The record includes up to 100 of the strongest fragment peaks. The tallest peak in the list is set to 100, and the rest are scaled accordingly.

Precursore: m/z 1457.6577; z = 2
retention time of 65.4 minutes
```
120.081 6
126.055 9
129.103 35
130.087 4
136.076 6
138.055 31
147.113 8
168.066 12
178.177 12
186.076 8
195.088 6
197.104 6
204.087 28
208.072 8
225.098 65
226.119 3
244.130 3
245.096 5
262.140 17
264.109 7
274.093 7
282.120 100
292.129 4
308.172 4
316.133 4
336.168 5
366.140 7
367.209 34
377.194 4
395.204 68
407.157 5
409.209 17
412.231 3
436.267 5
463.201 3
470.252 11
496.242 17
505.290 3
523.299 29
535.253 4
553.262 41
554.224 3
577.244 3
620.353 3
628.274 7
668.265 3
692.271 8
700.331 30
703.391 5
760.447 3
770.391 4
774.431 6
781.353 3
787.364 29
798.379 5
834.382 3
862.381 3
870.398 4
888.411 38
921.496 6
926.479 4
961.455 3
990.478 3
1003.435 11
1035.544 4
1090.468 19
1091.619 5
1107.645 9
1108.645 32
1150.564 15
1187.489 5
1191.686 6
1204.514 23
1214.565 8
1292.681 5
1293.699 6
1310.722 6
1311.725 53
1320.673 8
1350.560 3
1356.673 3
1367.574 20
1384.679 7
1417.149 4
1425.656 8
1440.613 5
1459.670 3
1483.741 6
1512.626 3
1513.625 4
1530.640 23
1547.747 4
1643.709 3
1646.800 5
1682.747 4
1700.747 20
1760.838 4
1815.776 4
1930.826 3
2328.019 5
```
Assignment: SHGLKPM[Oxidation]AFNDGIYYNSDTSFGSFDK, very strong, 99%
Molecular formula: C130H184N32O43S; Precursor error: +3.2 ppm; Bond coverage: 20 of 25; Precursor neutral mass: 2913.301 Da; Order not fixed by the main ion series: S1-H2, M7-N10, G12-I13
What each peak is:
immonium F	120.081
y1-H2O	129.103
y1-NH3	130.087
immonium Y	136.076
y1	147.113
int. HG	195.088
a2	197.104
b2	225.098
y2-H2O	244.130
int. PM[Oxidation]	245.096
y2	262.140
b3-H2O	264.109
b3	282.120
int. SFG	292.129
int. HGL	308.172
int. PM[Oxidation]A	316.133
a4	367.209
b4-H2O	377.194
b4	395.204
int. GSFD	407.157
y3	409.209
int. HGLK	436.267
int. PM[Oxidation]AF	463.201
y4	496.242
b5-H2O	505.290
b5	523.299
y5-H2O	535.253
y5	553.262
int. PM[Oxidation]AFN	577.244
b6	620.353
int. PM[Oxidation]AFND	692.271
y6	700.331
b7-CH4SO	703.391
b8-CH4SO	774.431
y7	787.364
y8-H2O	870.398
y8	888.411
b9-CH4SO	921.496
y9	1003.435
b10-CH4SO	1035.544
y10	1090.468
b11-CH4SO	1150.564
y11-NH3	1187.489
y11	1204.514
b11	1214.565
b13-CH4SO	1320.673
y12-NH3	1350.560
a13	1356.673
y12	1367.574
b13	1384.679
prec-CH4SO++	1425.656
b14-CH4SO	1483.741
y13-H2O	1512.626
y13-NH3	1513.625
y13	1530.640
b14	1547.747
b15-CH4SO	1646.800
y15-H2O	1682.747
y15	1700.747
b16-CH4SO	1760.838
y16	1815.776
y21-CH4SO	2328.019

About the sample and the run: The protease used was trypsin. Instrument: Orbitrap Fusion Lumos; fragmentation: HCD.